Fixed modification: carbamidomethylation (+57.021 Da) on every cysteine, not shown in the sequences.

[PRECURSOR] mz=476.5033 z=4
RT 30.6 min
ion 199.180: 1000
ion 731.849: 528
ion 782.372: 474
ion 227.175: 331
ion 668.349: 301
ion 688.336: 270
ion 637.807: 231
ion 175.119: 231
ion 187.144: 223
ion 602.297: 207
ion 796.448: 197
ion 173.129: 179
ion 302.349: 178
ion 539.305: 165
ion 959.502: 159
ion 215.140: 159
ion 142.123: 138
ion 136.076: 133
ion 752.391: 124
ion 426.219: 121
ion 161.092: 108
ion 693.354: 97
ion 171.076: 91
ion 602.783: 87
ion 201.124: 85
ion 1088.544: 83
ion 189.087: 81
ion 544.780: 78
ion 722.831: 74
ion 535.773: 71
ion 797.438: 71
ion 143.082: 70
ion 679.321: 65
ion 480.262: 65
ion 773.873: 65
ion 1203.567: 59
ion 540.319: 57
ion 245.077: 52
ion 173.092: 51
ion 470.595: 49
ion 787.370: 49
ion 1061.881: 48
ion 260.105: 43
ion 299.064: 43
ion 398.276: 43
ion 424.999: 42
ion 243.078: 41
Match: LIITSTADEYKEINHR
Match probability: 0.70
Alternatives: LLITSTADEYKEINHR (0.30)
The sequence fits with Ile and with Leu.
Fragment matches, assuming the first:
ion 199.180: 1000 "a2"
ion 731.849: 528 "y12(2+)"
ion 782.372: 474 "y13(2+)"
ion 227.175: 331 "b2"
ion 668.349: 301 "y5"
ion 688.336: 270 "y11(2+)"
ion 637.807: 231 "y10(2+)"
ion 175.119: 231 "y1"
ion 187.144: 223 "internal IT-28"
ion 602.297: 207 "y9(2+)"
ion 796.448: 197 "y6"
ion 173.129: 179 "none"
ion 302.349: 178 "none"
ion 539.305: 165 "y4"
ion 959.502: 159 "y7"
ion 215.140: 159 "internal IT"
ion 142.123: 138 "none"
ion 136.076: 133 "Imm-Y"
ion 752.391: 124 "none"
ion 426.219: 121 "y3"
ion 161.092: 108 "internal TS-28"
ion 693.354: 97 "none"
ion 171.076: 91 "internal TS-18"
ion 602.783: 87 "none"
ion 201.124: 85 "none"
ion 1088.544: 83 "y8"
ion 189.087: 81 "internal TS"
ion 544.780: 78 "y8(2+)"
ion 722.831: 74 "y12-18(2+)"
ion 535.773: 71 "y8-18(2+)"
ion 797.438: 71 "b8-18"
ion 143.082: 70 "none"
ion 679.321: 65 "y11-18(2+)"
ion 480.262: 65 "y7(2+)"
ion 773.873: 65 "y13-17(2+)"
ion 1203.567: 59 "y9"
ion 540.319: 57 "none"
ion 245.077: 52 "internal DE"
ion 173.092: 51 "internal TA"
ion 470.595: 49 "none"
ion 787.370: 49 "none"
ion 1061.881: 48 "none"
ion 260.105: 43 "none"
ion 299.064: 43 "none"
ion 398.276: 43 "none"
ion 424.999: 42 "none"
ion 243.078: 41 "none"

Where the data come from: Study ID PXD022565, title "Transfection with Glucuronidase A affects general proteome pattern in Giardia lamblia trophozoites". The biological material was derived from Giardia duodenalis assemblage B. Sample details: strain: WBC6; material: trophozoites; genotype: wild type (untransfected); medium: modified TYI-S-33. Enzyme: trypsin. Precursors were fragmented using HCD; instrument: Q Exactive HF.